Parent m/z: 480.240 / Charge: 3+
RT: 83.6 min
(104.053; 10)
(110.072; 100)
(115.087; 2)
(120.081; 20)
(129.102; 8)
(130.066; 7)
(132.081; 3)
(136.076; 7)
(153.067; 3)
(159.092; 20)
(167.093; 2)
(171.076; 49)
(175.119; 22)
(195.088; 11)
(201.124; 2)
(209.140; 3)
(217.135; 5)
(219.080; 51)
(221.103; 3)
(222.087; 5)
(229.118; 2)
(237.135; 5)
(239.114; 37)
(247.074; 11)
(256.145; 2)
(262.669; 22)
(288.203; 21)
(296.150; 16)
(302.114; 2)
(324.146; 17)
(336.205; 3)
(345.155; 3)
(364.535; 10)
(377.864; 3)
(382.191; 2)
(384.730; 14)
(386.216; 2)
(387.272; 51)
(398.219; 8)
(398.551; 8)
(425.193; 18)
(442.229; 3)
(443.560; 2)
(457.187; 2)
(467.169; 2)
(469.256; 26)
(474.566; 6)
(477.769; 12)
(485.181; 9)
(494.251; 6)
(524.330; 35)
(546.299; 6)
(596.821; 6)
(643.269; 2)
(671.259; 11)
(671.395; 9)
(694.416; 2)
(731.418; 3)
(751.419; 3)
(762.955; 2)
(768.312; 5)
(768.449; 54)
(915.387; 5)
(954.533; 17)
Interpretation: DMTHWPFHVIR - firm
PTMs: none; Matched intensity: 83%; Protein match: Uncharacterized protein (NEMVEDRAFT_v1g189485, A7SG65); Protein positions: 86-96; Observed mass: 1437.698 Da; Order taken from the database: D1-M2
Assignments:
- 110.072: immonium H
- 768.449: y6
- 387.272: y3
- 219.080: a2
- 239.114: int. TH
- 524.330: y4
- 469.256: y7-NH3++
- 175.119: y1
- 262.669: y4++
- 288.203: y2
- 120.081: immonium F
- 159.092: immonium W
- 425.193: int. THW
- 324.146: int. HW
- 954.533: y7
- 296.150: int. HW-CO
- 384.730: y6++
- 477.769: y7++
- 247.074: b2
- 671.259: b5
- 104.053: immonium M
- 364.535: y8+++
- 671.395: y5
- 485.181: b4
- 398.551: y9+++ isotope
- 398.219: y9+++
- 546.299: y8++
- 474.566: parent-NH3+++
- 596.821: y9++
- 915.387: b7
- 768.312: b6
- 237.135: int. HV
- 221.103: int. TH-H2O
- 209.140: int. HV-CO
- 336.205: y5++
- 751.419: y6-NH3
- 457.187: a4
- 643.269: a5
- 467.169: b4-H2O

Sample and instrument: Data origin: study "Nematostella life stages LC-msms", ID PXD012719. organism=Nematostella vectensis. Peptides were produced with trypsin as the protease. MS instrument: Q Exactive | fragmentation: HCD.